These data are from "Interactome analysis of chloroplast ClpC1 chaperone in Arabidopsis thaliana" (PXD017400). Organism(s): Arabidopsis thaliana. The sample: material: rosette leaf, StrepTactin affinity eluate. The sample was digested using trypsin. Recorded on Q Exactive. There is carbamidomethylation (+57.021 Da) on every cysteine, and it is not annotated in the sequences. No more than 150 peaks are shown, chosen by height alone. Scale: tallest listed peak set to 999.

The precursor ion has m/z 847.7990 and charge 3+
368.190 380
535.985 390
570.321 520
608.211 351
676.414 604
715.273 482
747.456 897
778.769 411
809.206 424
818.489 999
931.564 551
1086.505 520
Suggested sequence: VDKNIPGSDVAAETAAALAAAAIVFR - uncertain, 60%
Ion assignments:
| m/z | ion |
|---|---|
| 818.489 | y8 |
| 747.456 | y7 |
| 676.414 | y6 |
| 931.564 | y9 |
| 570.321 | b5 |